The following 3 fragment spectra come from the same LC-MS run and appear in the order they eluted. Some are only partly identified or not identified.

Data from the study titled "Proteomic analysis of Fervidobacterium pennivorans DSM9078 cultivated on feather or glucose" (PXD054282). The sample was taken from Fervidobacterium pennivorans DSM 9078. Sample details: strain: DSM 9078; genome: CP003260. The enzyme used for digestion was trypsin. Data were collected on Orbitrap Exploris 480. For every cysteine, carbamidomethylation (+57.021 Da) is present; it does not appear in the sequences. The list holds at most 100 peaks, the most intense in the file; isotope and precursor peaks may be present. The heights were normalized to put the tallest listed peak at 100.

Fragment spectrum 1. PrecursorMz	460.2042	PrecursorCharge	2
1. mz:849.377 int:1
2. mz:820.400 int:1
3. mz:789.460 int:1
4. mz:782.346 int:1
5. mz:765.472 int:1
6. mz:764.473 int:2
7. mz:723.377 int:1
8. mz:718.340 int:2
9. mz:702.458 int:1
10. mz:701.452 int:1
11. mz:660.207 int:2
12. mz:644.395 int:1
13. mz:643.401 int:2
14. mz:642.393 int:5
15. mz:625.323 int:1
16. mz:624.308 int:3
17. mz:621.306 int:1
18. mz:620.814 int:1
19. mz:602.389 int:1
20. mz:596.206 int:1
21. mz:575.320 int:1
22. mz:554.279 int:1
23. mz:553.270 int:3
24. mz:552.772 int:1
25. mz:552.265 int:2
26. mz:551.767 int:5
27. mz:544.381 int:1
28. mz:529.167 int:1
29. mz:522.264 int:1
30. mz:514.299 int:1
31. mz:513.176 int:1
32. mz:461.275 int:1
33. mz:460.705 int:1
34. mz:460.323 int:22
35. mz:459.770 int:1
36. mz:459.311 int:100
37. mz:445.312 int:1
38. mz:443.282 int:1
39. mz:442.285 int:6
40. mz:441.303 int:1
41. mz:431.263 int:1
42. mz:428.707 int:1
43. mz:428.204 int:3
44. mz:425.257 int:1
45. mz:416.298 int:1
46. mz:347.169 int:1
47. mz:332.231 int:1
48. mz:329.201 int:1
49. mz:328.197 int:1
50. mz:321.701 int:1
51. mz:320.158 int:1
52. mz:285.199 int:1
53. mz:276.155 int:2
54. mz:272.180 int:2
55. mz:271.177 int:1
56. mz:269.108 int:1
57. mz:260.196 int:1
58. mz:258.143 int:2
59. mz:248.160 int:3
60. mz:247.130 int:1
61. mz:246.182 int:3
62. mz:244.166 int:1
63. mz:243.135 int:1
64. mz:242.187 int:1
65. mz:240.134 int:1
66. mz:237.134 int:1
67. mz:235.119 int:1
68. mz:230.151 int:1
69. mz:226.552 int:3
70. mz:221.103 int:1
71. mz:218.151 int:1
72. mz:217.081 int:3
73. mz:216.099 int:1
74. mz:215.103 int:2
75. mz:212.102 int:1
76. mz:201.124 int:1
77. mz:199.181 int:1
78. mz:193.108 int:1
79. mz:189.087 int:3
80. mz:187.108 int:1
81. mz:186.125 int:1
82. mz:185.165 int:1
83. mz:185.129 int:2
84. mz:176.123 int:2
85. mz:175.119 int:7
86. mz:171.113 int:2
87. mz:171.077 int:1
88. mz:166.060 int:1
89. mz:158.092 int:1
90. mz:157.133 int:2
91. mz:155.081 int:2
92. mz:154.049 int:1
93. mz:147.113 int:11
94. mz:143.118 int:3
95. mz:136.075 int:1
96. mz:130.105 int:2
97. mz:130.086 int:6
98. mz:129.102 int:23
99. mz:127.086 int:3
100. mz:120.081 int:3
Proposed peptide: HMDEM[+15.9949]IK
Conf.: 75%
Other possibilities: HM[+15.9949]DEMIK, 15%
Interpreted peaks (top candidate): 147.113 -> y1 +K, 260.196 -> y2 +I, 782.346 -> y6, 269.108 -> b2 +HM, 513.176 -> b4 +DE, 660.207 -> b5 +M[+15.9949], 129.102 -> y1-H2O, 130.086 -> y1-NH3, 242.187 -> y2-H2O, 718.340 -> y6-CH4SO, 428.204 -> precursor-CH4SO++, 130.105 -> y1-H2O iso1, 428.707 -> precursor-CH4SO++ iso1

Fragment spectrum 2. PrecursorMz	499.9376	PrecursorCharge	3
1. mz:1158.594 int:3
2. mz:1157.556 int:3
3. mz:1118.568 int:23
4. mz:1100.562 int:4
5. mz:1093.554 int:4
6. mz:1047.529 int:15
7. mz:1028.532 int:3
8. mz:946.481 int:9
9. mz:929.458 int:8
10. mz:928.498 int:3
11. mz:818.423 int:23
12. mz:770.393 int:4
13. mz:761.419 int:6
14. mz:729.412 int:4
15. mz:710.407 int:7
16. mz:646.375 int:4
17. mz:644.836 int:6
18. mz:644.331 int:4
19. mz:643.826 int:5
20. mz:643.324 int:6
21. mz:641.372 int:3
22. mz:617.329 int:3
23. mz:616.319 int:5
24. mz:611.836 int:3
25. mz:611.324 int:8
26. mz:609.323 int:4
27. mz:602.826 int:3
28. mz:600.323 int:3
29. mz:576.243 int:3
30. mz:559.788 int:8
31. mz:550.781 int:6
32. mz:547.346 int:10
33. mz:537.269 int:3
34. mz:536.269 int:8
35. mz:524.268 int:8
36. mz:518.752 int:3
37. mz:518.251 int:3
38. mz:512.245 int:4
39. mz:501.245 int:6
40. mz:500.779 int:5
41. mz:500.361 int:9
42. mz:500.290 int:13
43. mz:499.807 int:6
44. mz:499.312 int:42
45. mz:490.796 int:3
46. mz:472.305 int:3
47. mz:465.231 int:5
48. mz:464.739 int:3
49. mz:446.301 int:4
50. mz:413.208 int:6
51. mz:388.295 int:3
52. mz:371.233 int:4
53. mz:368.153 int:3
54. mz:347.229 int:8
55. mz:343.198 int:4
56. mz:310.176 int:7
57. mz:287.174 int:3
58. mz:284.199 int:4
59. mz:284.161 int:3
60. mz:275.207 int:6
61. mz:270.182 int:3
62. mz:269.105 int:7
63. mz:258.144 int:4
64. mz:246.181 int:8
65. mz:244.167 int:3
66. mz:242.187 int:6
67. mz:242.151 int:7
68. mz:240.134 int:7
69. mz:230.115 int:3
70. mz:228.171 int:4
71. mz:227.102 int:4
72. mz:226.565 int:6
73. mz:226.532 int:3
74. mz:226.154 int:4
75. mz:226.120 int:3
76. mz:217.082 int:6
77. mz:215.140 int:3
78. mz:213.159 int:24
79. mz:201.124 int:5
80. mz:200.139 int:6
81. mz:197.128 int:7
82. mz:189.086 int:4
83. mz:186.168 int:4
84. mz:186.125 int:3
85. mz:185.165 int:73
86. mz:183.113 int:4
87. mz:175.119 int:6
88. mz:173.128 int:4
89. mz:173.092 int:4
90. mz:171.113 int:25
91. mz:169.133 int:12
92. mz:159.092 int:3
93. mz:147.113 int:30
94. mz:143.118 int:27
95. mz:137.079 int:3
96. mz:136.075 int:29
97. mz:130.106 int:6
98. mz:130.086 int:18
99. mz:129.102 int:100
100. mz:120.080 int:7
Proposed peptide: LVKEGNM[+15.9949]YTVTVK
Conf.: 99%
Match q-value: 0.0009
Interpreted peaks: 147.113 -> y1 +K, 246.181 -> y2 +V, 347.229 -> y3 +T, 446.301 -> y4 +V, 547.346 -> y5 +T, 710.407 -> y6 +Y, 1157.556 -> y10, 643.324 -> y11++ +K, 213.159 -> b2 +LV, 129.102 -> y1-H2O, 130.086 -> y1-NH3, 228.171 -> y2-H2O, 215.140 -> y4-NH3++, 1093.554 -> y10-CH4SO, 611.324 -> y11-CH4SO++, 770.393 -> b7-H2O, 518.251 -> b9-NH3++, 185.165 -> a2, 465.231 -> internal YTVT, 136.075 -> imm(Y), 130.106 -> y1-H2O iso1, 137.079 -> imm(Y) iso1, 186.168 -> a2 iso1, 518.752 -> b9-NH3++ iso1, 643.826 -> y11++ iso1, 644.331 -> y11++ iso2

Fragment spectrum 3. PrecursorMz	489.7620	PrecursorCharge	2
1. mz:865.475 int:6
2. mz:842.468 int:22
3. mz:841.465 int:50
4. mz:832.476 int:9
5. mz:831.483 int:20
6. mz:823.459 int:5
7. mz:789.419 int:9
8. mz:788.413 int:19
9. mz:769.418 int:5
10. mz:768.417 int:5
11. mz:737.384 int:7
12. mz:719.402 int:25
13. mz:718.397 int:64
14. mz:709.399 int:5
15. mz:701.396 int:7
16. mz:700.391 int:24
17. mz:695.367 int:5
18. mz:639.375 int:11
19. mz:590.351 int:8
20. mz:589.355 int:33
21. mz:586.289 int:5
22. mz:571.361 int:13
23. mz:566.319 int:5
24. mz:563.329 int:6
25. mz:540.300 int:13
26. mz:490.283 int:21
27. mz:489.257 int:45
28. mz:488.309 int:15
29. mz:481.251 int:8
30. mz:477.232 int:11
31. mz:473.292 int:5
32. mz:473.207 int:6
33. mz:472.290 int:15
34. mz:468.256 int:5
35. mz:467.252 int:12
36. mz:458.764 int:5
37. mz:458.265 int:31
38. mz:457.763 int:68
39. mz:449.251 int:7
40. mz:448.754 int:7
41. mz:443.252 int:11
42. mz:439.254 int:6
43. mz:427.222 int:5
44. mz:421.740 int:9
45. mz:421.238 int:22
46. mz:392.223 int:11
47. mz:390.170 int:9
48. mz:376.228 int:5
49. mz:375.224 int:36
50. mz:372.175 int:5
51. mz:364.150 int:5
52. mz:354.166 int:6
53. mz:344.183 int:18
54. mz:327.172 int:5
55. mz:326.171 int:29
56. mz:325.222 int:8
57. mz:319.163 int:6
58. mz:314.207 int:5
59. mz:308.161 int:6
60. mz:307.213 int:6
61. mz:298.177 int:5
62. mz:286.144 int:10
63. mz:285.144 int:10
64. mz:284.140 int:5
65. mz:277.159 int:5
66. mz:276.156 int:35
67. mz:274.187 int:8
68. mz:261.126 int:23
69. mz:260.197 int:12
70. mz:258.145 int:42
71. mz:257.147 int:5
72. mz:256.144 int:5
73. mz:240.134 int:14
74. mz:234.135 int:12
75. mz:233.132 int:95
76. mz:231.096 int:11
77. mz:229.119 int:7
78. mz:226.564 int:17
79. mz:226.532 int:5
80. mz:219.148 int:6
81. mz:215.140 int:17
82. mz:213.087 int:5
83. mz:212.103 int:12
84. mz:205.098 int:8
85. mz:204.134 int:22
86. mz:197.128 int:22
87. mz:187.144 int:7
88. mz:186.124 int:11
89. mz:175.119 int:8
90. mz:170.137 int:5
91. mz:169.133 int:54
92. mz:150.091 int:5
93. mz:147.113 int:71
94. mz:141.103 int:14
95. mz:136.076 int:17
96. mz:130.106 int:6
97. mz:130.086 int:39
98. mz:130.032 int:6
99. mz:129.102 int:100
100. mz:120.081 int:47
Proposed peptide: M[+15.9949]LETLVEK
Conf.: 99%
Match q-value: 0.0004
Interpreted peaks: 147.113 -> y1 +K, 276.156 -> y2 +E, 375.224 -> y3 +V, 589.355 -> y5 +TL, 718.397 -> y6 +E, 831.483 -> y7 +L, 261.126 -> b2 +M[+15.9949]L, 390.170 -> b3 +E, 129.102 -> y1-H2O, 130.086 -> y1-NH3, 258.145 -> y2-H2O, 700.391 -> y6-H2O, 197.128 -> b2-CH4SO, 326.171 -> b3-CH4SO, 473.207 -> b4-H2O, 540.300 -> b5-CH4SO, 586.289 -> b5-H2O, 639.375 -> b6-CH4SO, 768.417 -> b7-CH4SO, 233.132 -> a2, 457.763 -> precursor-CH4SO++, 481.251 -> precursor-NH3++, 314.207 -> internal TLV, 344.183 -> internal LET, 443.252 -> internal ETLV, 130.106 -> y1-H2O iso1, 234.135 -> a2 iso1, 277.159 -> y2 iso1, 327.172 -> b3-CH4SO iso1, 376.228 -> y3 iso1, 458.265 -> precursor-CH4SO++ iso1, 458.764 -> precursor-CH4SO++ iso2, 701.396 -> y6-H2O iso1, 719.402 -> y6 iso1, 769.418 -> b7-CH4SO iso1